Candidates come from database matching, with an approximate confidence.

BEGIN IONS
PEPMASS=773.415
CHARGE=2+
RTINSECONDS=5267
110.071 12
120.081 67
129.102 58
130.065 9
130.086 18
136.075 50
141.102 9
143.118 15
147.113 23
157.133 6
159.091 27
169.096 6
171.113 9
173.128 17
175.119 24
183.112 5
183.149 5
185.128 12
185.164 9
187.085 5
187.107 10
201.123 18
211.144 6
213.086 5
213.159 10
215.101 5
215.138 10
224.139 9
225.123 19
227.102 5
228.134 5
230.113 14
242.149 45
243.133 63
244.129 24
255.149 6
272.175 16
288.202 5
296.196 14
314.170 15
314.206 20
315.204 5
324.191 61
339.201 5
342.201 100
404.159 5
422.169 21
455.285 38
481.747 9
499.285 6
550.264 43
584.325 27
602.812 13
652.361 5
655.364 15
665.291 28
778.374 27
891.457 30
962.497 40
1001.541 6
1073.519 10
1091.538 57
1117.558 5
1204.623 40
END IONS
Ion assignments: 147.11 -> y1; 422.17 -> y3; 550.26 -> y4; 665.29 -> y5; 778.37 -> y6; 891.46 -> y7; 962.50 -> y8; 481.75 -> y8(2+); 1091.54 -> y9; 1204.62 -> y10; 602.81 -> y10(2+); 243.13 -> b2; 342.20 -> b3; 455.29 -> b4; 584.33 -> b5; 655.36 -> b6; 129.10 -> y1-H2O; 130.09 -> y1-NH3; 244.13 -> y2-H2O; 404.16 -> y3-H2O; 1073.52 -> y9-H2O; 225.12 -> b2-H2O; 324.19 -> b3-H2O; 215.14 -> a2; 314.21 -> a3; 157.13 -> internal AL-CO; 173.13 -> internal TV-CO; 183.11 -> internal TV-H2O; 185.13 -> internal AL; 185.16 -> internal VL-CO; 201.12 -> internal TV; 213.16 -> internal VL; 314.17 -> internal LEA
Match: [Formyl]-ITVLEALLDKC[Carbamidomethyl]DK 0.90
PTMs: formylation on the N-terminus and carbamidomethylation on C11
Formula: C67H116N16O23S
Calculated mass: 1544.8120 Da
Protein match: Phosphoglycerate kinase (PGK1, Q9M7P7)
Protein's organism: Phaeodactylum tricornutum
Precursor neutral mass: 1544.815 Da
Stretches of unproven order: I1-T2, C11-D12

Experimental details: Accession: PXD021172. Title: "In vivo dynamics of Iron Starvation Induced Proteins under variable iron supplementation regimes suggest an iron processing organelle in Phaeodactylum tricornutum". The sample analysed here came from Phaeodactylum tricornutum. Conditions of this sample: material: cells. Digestion enzyme: trypsin. MS used: Q Exactive Plus.